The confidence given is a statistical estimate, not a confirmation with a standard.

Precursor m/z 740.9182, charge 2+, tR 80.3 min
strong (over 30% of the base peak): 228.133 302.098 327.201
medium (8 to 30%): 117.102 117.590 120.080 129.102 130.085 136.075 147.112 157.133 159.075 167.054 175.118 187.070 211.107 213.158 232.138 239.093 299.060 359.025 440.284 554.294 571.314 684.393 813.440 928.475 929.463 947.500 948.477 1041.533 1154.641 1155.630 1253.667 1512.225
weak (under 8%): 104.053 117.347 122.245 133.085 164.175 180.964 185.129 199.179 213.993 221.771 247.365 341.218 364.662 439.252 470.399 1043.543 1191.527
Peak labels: b2 228.133; b3 327.201; y10 1154.641; y8 928.475; y9 1041.533; y5 571.314; y7 813.440; y2 232.138; y1 175.118; b2-NH3 211.107; y6 684.393; b4 440.284; y5-NH3 554.294; internal-QVL 341.218
Likeliest peptide: VQVLLDELPLEGR
Confidence: confident, 99%
Modified residues: none
Chemical formula: C66H113N17O21
Monoisotopic mass: 1479.8297 Da
Precursor error: -5.3 ppm
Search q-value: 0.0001
From protein: Methyltransferase domain-containing protein (NITMOv2_0684, A0A0K2G861)
Position in protein: 76-88
Precursor neutral mass: 1479.822 Da
Order not fixed by the main ion series: V1-Q2, P9-E11

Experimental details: The sample was obtained from Nitrospira moscoviensis. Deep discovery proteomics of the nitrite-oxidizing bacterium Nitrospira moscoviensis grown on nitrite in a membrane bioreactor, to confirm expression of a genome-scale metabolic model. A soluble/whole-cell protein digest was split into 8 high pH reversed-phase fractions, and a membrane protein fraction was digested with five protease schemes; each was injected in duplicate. Recorded for this sample: run type: fraction series; strain: M-1; genome: NZ_CP011801.1; material: cells; medium: NOB mineral salts medium with nitrite; setting: membrane bioreactor, steady state; extract: soluble protein fraction, high pH reversed-phase fractionated; fraction: high pH fraction 4. The peptides result from digestion with trypsin. Data were collected on Q Exactive.